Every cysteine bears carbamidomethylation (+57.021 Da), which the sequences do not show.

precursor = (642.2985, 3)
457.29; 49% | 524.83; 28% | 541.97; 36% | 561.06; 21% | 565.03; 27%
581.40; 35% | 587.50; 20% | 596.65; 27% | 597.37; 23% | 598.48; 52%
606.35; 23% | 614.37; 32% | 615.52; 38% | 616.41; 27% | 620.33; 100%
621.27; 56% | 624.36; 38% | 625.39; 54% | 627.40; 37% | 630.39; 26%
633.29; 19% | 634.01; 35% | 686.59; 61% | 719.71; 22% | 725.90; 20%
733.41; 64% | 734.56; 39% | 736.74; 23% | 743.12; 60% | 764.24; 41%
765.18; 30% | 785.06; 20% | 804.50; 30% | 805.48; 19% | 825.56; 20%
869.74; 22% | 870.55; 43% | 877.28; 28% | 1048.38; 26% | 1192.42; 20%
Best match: DASDFDIIDEAIYYFK 90%
PTMs: none | Formula: C90H125N17O30 | Mass error: -2.2 ppm | Explained intensity: 42% | Bonds covered: 7 of 15
Interpreted peaks:
457.29	y3
524.83	y8++
561.06	b10++
581.40	y9++
596.65	b11++
620.33	y4
633.29	b6-H2O
725.90	b13-H2O++
733.41	y5
734.56	y5 iso1
764.24	b7
804.50	y6
805.48	y6 iso1
869.74	y14++
877.28	b8
1048.38	y8
1192.42	b11

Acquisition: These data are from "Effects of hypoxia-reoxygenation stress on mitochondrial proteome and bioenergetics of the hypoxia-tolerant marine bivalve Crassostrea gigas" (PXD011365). Sample source (organism): Magallana gigas. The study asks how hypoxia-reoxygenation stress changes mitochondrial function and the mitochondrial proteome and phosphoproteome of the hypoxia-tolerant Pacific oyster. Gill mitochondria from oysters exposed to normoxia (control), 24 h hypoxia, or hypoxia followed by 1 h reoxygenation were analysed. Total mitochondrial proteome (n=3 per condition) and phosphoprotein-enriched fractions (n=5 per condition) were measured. Conditions of this sample: material: gill mitochondria; extract: phosphoprotein-enriched mitochondrial proteins. Proteins were cut into peptides with trypsin. Expect fragment mass errors of up to 0.5 m/z.